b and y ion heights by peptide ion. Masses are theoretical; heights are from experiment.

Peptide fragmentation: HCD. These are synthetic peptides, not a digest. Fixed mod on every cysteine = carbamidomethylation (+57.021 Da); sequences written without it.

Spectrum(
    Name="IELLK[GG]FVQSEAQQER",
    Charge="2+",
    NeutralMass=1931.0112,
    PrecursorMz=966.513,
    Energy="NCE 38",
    ms2=[(175.12,250,"y1"),(243.13,890,"b2"),(304.16,60,"y2"),(356.22,450,"b3"),(432.22,90,"y3"),(469.30,150,"b4"),(560.28,100,"y4"),(631.32,350,"y5"),(760.36,110,"y6"),(847.39,510,"y7"),(975.45,570,"y8"),(1074.52,740,"y9"),(1221.59,1000,"y10"),(1463.72,370,"y11"),(1576.81,100,"y12")]
)

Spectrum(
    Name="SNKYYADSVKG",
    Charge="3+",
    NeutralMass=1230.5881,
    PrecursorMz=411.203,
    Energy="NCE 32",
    ms2=[(195.62,32,"y4^2"),(202.08,127,"b2"),(204.13,1000,"y2"),(253.13,32,"y5^2"),(303.20,175,"y3"),(330.18,143,"b3"),(390.23,333,"y4"),(493.24,556,"b4"),(505.26,603,"y5"),(515.76,32,"y9^2"),(576.30,317,"y6"),(656.30,190,"b5"),(727.34,16,"b6"),(739.36,111,"y7"),(842.37,16,"b7"),(902.43,95,"y8")]
)

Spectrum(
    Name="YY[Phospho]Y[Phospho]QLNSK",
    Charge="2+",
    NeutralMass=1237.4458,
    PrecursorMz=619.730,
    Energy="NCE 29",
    ms2=[(147.11,330,"y1"),(234.14,620,"y2"),(348.19,690,"y3"),(407.10,920,"b2"),(461.27,390,"y4"),(589.33,180,"y5"),(650.13,450,"b3"),(778.19,450,"b4"),(832.36,1000,"y6"),(891.27,210,"b5"),(1075.39,910,"y7")]
)

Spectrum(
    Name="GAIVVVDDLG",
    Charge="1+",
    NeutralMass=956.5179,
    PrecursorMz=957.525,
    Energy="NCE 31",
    ms2=[(189.12,30,"y2"),(242.15,410,"b3"),(341.22,1000,"b4"),(419.18,30,"y4"),(440.29,810,"b5"),(518.25,30,"y5"),(539.36,100,"b6"),(617.31,30,"y6"),(654.38,50,"b7"),(769.41,160,"b8"),(882.49,20,"b9")]
)

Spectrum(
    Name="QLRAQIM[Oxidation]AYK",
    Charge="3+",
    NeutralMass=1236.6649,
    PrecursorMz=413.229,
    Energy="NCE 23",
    ms2=[(147.11,611,"y1"),(235.15,44,"b4^2"),(264.63,89,"y4^2"),(299.18,78,"b5^2"),(310.18,200,"y2"),(321.17,244,"y5^2"),(381.21,722,"y3"),(420.72,189,"y7^2"),(429.24,67,"b7^2"),(469.29,367,"b4"),(498.77,333,"y8^2"),(528.25,1000,"y4"),(546.29,56,"b9^2"),(555.31,433,"y9^2"),(597.35,111,"b5"),(641.33,289,"y5"),(710.43,67,"b6"),(840.43,56,"y7")]
)

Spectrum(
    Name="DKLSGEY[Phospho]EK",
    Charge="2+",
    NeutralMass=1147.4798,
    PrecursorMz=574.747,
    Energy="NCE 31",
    ms2=[(147.11,140,"y1"),(244.13,440,"b2"),(357.21,210,"b3"),(444.25,60,"b4"),(517.23,250,"y8^2"),(519.19,120,"y3"),(648.23,30,"y4"),(705.25,380,"y5"),(792.28,1000,"y6"),(905.37,880,"y7"),(1002.38,60,"b8")]
)

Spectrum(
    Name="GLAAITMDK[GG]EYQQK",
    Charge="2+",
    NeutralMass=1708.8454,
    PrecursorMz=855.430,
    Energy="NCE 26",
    ms2=[(147.11,140,"y1"),(171.11,80,"b2"),(242.15,250,"b3"),(275.17,80,"y2"),(313.19,610,"b4"),(403.23,120,"y3"),(426.27,200,"b5"),(527.32,90,"b6"),(566.29,150,"y4"),(642.80,120,"y9^2"),(695.34,130,"y5"),(699.34,160,"y10^2"),(734.86,190,"y11^2"),(770.38,230,"y12^2"),(937.47,180,"y6"),(1052.50,290,"y7"),(1144.57,80,"b10"),(1183.54,310,"y8"),(1284.59,1000,"y9"),(1307.63,90,"b11"),(1397.67,180,"y10"),(1468.71,70,"y11")]
)

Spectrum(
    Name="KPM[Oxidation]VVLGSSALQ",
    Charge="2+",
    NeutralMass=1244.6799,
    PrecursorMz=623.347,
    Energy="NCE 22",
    ms2=[(147.08,750,"y1"),(260.16,310,"y2"),(331.20,30,"y3"),(418.23,40,"y4"),(458.25,40,"b9^2"),(472.26,20,"b4"),(493.77,230,"b10^2"),(550.31,230,"b11^2"),(562.28,50,"y6"),(571.33,60,"b5"),(675.37,50,"y7"),(684.41,70,"b6"),(741.43,20,"b7"),(774.44,20,"y8"),(828.46,50,"b8"),(915.50,80,"b9"),(986.53,630,"b10"),(1020.54,10,"y10"),(1099.62,1000,"b11")]
)